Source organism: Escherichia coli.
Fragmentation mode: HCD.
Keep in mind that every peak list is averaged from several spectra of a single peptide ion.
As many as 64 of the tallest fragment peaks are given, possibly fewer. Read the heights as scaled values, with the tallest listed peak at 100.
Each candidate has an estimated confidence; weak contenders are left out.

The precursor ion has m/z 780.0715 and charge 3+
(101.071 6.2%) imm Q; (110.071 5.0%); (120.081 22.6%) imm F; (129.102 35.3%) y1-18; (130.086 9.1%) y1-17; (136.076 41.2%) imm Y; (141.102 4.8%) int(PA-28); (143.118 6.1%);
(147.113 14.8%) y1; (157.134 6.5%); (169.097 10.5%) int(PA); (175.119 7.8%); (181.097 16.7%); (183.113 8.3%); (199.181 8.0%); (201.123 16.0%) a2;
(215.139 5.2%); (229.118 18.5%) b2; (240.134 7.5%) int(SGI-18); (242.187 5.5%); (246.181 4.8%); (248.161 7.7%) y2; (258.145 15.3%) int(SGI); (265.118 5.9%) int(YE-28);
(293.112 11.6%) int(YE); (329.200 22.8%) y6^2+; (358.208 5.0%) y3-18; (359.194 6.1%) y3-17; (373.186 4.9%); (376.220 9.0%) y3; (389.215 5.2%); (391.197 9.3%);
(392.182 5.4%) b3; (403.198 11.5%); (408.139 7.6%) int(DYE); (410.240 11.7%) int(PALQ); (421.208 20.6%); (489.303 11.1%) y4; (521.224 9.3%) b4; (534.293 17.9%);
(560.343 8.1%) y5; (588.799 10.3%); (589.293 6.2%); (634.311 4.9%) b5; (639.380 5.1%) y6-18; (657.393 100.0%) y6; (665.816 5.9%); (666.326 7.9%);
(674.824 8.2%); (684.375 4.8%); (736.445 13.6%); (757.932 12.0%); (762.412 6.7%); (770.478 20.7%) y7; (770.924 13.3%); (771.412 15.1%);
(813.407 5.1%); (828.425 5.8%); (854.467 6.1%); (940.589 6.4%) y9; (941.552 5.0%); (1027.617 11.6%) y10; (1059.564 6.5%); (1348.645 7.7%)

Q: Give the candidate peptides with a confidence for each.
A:
  LDYELK[+43.0058]PM[+15.9949]DFSGIIPALQTK (confident, 98%)

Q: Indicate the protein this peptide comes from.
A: Glutamine-binding periplasmic protein (glnH, P0AEQ3), residues 63 to 82.

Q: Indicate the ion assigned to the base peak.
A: The identity of the m/z 657.393 peak is y6: the last 6 residues (PALQTK), charge 1+.

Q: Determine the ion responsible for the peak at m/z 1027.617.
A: The m/z 1027.617 peak is y10, meaning the last 10 residues (SGIIPALQTK), charge 1+.